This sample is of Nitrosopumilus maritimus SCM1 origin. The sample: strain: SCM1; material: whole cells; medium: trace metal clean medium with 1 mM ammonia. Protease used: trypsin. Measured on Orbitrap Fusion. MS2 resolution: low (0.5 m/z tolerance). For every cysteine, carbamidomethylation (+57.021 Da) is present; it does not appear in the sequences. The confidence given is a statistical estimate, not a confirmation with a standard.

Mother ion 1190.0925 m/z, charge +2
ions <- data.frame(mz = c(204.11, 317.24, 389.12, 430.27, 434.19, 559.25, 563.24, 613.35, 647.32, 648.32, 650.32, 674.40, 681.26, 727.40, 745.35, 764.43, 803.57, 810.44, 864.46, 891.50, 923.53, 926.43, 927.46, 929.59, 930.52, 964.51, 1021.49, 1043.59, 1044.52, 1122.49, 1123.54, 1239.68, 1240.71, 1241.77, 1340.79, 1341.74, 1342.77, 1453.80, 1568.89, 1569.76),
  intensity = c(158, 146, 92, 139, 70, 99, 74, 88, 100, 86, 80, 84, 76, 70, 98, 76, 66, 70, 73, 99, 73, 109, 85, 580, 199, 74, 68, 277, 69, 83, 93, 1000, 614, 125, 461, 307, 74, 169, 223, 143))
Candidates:
* YLSENGFDITPVNPSADEILGK (prob. 99%)
PTMs: none | Chemical formula: C106H163N25O37 | Intensity explained: 78% | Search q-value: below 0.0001 | Protein: CoA-binding domain protein (Nmar_0982, A9A3E6) | Organism: Nitrosopumilus maritimus
Interpreted peaks: 1239.68 = y12, 1240.71 = y12 13C, 929.59 = y9, 1340.79 = y13, 1341.74 = y13 13C, 1043.59 = y10, 1568.89 = y15, 930.52 = y9 13C, 1453.80 = y14, 204.11 = y2, 317.24 = y3, 1569.76 = y15 13C, 430.27 = y4, 926.43 = b8, 647.32 = b6-NH3, 559.25 = y5, 745.35 = y7, 1123.54 = b10-NH3, 674.40 = y6, 1122.49 = b10-H2O, 1044.52 = y10 13C, 1021.49 = b9-H2O